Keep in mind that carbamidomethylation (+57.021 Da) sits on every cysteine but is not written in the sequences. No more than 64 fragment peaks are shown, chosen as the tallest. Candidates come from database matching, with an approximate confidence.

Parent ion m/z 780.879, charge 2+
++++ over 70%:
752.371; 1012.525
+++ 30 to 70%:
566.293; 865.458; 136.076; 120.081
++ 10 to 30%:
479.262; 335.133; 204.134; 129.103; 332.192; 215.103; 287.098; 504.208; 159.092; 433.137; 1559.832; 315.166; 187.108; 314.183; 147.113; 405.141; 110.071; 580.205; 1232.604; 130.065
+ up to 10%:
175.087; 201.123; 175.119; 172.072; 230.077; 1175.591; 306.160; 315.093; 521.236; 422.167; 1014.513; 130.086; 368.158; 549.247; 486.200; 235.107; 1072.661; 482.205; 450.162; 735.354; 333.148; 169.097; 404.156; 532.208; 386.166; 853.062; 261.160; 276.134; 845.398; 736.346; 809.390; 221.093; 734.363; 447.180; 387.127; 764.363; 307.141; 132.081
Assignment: VDNGYFIWSFQGK
Chance of being right: 0.99
Runners-up: none in contention
Monoisotopic mass: 1559.7409 Da
Share of listed intensity explained: 78%
Bond coverage: 11 of 12
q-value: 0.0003
Protein: RRM domain-containing protein (NEMVEDRAFT_v1g113484, A7SCN6)
Position in protein: 511-523
Ions assigned: 147.11 -> y1, 204.13 -> y2, 332.19 -> y3, 479.26 -> y4, 566.29 -> y5, 752.37 -> y6, 865.46 -> y7, 1012.53 -> y8, 1175.59 -> y9, 1232.60 -> y10, 215.10 -> b2, 386.17 -> b4, 809.39 -> b7, 129.10 -> y1-18, 130.09 -> y1-17, 314.18 -> y3-18, 315.17 -> y3-17, 734.36 -> y6-18, 735.35 -> y6-17, 368.16 -> b4-18, 532.21 -> b5-17, 187.11 -> a2, 172.07 -> NG internal, 221.09 -> GY internal, 230.08 -> DN internal, 235.11 -> SF internal, 261.16 -> FI internal, 276.13 -> FQ internal, 287.10 -> DNG internal, 335.13 -> NGY internal, 450.16 -> DNGY internal, 482.21 -> NGYF internal, 549.25 -> WSFQ internal, 120.08 -> immonium F, 136.08 -> immonium Y, 159.09 -> immonium W

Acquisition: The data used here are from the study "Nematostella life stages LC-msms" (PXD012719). Source species: Nematostella vectensis. The peptides come from proteins digested with trypsin. The experiment used Q Exactive as its mass spectrometer. Multiply charged fragments may be listed at their singly charged m/z, since the data were charge-deconvoluted.